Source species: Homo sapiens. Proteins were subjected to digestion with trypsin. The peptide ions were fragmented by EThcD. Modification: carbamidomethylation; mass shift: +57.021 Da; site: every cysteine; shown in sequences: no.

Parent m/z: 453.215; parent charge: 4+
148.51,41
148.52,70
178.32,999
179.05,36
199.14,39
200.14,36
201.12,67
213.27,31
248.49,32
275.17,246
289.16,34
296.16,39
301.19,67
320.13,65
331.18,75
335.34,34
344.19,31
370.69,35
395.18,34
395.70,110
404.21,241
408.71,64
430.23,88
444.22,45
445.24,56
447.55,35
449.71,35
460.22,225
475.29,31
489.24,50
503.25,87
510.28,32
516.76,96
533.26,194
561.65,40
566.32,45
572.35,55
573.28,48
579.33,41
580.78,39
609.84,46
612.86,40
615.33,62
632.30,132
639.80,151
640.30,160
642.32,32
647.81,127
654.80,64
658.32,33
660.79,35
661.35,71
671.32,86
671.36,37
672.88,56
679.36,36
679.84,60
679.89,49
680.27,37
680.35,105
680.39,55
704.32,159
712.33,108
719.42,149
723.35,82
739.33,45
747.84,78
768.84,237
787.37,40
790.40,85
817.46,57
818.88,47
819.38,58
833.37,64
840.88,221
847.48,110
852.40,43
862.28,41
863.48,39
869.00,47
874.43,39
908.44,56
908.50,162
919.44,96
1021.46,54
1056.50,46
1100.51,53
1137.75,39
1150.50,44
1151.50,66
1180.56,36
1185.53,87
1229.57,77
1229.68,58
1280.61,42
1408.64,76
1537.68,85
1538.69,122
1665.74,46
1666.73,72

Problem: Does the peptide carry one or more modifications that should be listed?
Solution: Yes. What should be reported: oxidation on M9.

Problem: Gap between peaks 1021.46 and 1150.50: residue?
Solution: The gap amounts to 129.04; the matching residue is glutamate (E) at residue mass 129.04.

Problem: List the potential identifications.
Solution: KEEEKEELM[+15.9949]EWWK
Estimated confidence: confident, 99%

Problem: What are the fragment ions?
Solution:
  275.17 c2
  404.21 c3
  768.84 z11 2+
  460.22 c7 2+
  840.88 c12 2+
  533.26 c4
  640.30 z9 2+ iso1
  704.32 z10 2+
  639.80 z9 2+
  632.30 z4
  647.81 y9 2+
  1538.69 z11+H iso1
  395.70 c6 2+
  712.33 y10 2+
  919.44 c7
  516.76 c8 2+
  503.25 z3
  790.40 c6
  1537.68 z11+H
  747.84 c11 2+
  1408.64 z10+H
  331.18 c5 2+
  1666.73 z12+H
  661.35 c5
  1151.50 z8+H
  654.80 c10 2+
  833.37 z12 2+
  908.44 y6
  1021.46 z7
  739.33 b11 2+
  1150.50 z8

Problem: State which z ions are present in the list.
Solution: z3, z4, z7, z8, z9, z10, z11 and z12.

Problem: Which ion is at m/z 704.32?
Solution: The peak at m/z 704.32 is the ion z10 2+, which here means the last 10 residues (EKEELMEWWK), charge 2+.